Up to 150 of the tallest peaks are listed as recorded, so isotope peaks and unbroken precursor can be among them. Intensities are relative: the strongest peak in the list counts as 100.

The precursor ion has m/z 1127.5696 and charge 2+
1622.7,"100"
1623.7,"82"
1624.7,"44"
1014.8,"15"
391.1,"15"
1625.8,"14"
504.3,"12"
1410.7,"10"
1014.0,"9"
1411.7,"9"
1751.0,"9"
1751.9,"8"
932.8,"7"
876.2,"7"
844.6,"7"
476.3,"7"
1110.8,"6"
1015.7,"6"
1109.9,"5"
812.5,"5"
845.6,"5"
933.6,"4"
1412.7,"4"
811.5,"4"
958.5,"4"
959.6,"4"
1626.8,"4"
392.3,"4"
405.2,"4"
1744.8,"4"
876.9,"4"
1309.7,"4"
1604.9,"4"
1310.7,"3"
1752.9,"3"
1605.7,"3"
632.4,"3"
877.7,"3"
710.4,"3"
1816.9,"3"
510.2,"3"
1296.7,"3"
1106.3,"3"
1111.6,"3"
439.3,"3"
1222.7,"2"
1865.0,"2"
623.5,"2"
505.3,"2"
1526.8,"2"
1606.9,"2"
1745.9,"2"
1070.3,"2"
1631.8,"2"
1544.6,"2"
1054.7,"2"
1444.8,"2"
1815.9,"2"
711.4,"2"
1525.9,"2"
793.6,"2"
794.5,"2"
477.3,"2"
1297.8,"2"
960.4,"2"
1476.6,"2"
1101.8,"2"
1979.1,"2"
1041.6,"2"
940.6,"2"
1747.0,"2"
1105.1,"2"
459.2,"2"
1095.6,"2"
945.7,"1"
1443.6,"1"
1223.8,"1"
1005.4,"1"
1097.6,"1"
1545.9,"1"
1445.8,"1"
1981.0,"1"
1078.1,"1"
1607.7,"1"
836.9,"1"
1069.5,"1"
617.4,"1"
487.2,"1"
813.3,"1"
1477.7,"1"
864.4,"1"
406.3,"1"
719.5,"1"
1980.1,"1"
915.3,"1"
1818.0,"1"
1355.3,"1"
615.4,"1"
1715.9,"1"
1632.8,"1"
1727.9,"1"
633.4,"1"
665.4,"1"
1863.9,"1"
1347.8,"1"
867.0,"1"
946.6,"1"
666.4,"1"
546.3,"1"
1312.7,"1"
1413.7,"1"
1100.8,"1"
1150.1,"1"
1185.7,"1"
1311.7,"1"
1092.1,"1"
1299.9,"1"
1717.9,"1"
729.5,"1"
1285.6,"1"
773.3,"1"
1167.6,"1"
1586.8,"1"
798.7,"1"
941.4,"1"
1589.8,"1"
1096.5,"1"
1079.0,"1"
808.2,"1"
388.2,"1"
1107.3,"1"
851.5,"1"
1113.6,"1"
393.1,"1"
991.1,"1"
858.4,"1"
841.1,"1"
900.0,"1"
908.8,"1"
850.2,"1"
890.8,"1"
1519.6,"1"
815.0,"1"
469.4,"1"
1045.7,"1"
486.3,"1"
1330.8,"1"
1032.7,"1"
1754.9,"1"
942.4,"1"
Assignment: VQYLKPDTSTYFTSLAYEK - 99%
Molecular formula: C105H156N22O33
Precursor error: +1.8 ppm
Cleavages seen: 14 of 18
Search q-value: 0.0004
Annotated peaks: b3 391.1, b3+i 392.3, y3 439.3, a4 476.3, b4 504.3, b4+i 505.3, y4 510.2, y5 623.5, b5 632.4, b5+i 633.4, y6 710.4, y7 811.5, b7 844.6, y15²⁺ 876.2, y8 958.5, y17²⁺ 1014.0, y10 1222.7, y10+i 1223.8, b11 1296.7, b11+i 1297.8, y11 1309.7, y11+i 1310.7, y12 1410.7, y12+i 1411.7, y13 1525.9, b13-H2O 1526.8, y14-H2O 1604.9, y14 1622.7, y14+i 1623.7, b14 1631.8, b14+i 1632.8, b15 1744.8, b15+i 1745.9, y15 1751.0, y15+i 1751.9, b16 1815.9, b16+i 1816.9

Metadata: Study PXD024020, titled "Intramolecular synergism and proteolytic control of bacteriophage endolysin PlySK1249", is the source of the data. Species in the dataset: Streptococcus agalactiae FSL S3-026 and Streptococcus dysgalactiae subsp. equisimilis SK1249. The study examines how the multidomain architecture of the Streptococcus dysgalactiae phage endolysin PlySK1249 (amidase, LysM binding and CHAP endopeptidase domains) contributes to lysis and how host cell wall proteases cleave it. LC-MS/MS was used for three purposes: peptidoglycan digests from the full enzyme and truncated constructs, gel bands of proteolysed endolysin, and size-exclusion fractions of a cell wall protein extract, to identify the proteases. Peptidoglycan digests were filtered (5 kDa) and C18-desalted; gel bands and FASP-digested fractions were trypsin-digested. Nano-LC C18 reversed phase, data-dependent HCD on Q Exactive Plus or Orbitrap Fusion. Protein digestion was performed with trypsin. Fragment tolerance: 0.5 m/z.